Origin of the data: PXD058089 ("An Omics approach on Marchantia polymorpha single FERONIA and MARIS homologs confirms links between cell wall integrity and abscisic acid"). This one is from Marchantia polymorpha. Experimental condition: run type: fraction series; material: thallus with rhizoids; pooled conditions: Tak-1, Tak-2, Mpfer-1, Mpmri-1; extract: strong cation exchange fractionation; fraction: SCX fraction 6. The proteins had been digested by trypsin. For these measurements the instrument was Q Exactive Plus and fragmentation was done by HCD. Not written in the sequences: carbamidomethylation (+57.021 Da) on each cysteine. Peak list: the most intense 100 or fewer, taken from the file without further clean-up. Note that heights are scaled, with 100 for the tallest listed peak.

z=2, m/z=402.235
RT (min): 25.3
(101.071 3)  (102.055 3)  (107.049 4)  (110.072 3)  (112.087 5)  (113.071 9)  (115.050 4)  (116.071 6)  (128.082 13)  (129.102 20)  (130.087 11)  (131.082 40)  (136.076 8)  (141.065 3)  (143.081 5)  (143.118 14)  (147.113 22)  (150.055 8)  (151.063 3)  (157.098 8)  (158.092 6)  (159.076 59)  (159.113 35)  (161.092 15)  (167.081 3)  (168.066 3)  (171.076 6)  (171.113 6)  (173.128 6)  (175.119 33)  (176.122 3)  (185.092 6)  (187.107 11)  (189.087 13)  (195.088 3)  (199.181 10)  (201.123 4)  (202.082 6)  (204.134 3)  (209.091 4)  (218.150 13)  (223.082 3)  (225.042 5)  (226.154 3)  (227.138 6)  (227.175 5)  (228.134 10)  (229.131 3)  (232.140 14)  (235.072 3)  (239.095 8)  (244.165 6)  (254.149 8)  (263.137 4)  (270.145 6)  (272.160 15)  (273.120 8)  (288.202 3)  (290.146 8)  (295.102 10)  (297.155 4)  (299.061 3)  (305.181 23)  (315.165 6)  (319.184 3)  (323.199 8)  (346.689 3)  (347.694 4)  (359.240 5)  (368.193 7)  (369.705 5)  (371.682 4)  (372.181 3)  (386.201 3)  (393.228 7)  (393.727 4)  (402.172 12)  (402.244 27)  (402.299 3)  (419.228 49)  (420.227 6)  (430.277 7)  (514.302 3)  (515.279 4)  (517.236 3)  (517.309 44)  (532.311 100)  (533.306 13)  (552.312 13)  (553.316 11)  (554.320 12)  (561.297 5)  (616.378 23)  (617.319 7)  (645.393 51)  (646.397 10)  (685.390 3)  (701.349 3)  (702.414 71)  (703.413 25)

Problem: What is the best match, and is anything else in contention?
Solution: TGLLNSAK
Estimated confidence: 99%

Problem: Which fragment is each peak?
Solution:
129.102: y1-18
130.087: y1-17
131.082: a2
141.065: b2-18
143.118: internal GL-28
147.113: y1
159.076: b2
171.113: internal GL
199.181: internal LL-28
201.123: y2-17
202.082: internal NS
218.150: y2
227.175: internal LL
228.134: internal LN
244.165: a3
254.149: b3-18
272.160: b3
273.120: internal NSA
297.155: internal LNS-18
305.181: y3
315.165: internal LNS
323.199: y6^2
386.201: internal LNSA
393.228: precursor-18^2
393.727: precursor-18^2 13C
419.228: y4
514.302: y5-18
515.279: y5-17
532.311: y5
645.393: y6
646.397: y6 13C
685.390: y7-17
702.414: y7
703.413: y7 13C

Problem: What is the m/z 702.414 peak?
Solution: The peak at m/z 702.414 is assigned to y7, which represents the last 7 residues (GLLNSAK), charge 1+.